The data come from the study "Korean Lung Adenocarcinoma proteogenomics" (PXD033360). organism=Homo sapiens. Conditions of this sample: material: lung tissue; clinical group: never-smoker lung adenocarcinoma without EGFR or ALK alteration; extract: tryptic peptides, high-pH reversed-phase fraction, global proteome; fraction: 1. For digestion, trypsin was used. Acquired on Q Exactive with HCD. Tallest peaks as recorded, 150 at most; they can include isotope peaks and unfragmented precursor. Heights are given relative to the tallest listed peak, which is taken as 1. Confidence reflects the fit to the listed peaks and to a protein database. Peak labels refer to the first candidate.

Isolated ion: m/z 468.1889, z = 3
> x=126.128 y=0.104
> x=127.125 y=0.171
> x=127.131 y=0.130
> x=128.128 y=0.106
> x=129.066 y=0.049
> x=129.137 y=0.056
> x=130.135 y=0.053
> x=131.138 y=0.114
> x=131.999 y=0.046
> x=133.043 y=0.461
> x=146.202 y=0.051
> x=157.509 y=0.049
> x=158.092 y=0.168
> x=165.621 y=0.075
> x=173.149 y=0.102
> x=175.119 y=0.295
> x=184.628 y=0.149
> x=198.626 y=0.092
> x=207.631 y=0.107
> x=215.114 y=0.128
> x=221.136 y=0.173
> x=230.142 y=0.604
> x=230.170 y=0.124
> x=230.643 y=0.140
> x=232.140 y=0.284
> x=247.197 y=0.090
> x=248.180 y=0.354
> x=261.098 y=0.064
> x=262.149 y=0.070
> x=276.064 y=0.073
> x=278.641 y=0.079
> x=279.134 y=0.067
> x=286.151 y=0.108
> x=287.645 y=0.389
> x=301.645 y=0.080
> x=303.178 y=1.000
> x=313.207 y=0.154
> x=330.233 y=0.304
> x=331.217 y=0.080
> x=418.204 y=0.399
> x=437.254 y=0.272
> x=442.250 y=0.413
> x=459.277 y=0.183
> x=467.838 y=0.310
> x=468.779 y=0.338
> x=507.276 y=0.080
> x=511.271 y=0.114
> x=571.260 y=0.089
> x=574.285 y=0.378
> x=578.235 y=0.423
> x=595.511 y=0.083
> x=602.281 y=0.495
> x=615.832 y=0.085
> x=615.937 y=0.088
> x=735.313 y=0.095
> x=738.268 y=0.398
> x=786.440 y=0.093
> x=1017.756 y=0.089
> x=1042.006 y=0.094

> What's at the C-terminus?
R, that is, arginine.

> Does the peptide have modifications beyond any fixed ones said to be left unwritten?
Yes. What should be reported: a TMT 6/10/11-plex tag on the N-terminus, oxidation on M1, carbamidomethylation on C3, carbamidomethylation on C4 and carbamidomethylation on C5.

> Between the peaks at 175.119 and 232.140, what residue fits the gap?
The separation is 57.021, consistent with glycine (G) at residue mass 57.021.

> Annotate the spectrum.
[(175.119, "y1"), (232.140, "y2"), (303.178, "y3"), (418.204, "y4"), (578.235, "y5"), (738.268, "y6"), (158.092, "y1-NH3"), (215.114, "y2-NH3"), (286.151, "y3-NH3"), (133.043, "imm C(cam)"), (230.170, "intact tag"), (126.128, "reporter ion"), (127.125, "reporter ion"), (127.131, "reporter ion"), (128.128, "reporter ion"), (129.137, "reporter ion"), (130.135, "reporter ion"), (131.138, "reporter ion")]

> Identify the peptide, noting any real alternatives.
[+229.1629]-M[+15.9949]QC[+57.0215]C[+57.0215]C[+57.0215]DAGR
Est. probability: 99%
Alternatives: none

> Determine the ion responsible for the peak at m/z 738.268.
Assignment for m/z 738.268: y6, i.e. the last 6 residues (CCDAGR), charge 1+.

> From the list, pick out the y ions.
y1, y2, y3, y4, y5 and y6.

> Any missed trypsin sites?
No missed sites.

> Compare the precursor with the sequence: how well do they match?
m/z (calc) = 468.1893; error = -0.8 ppm.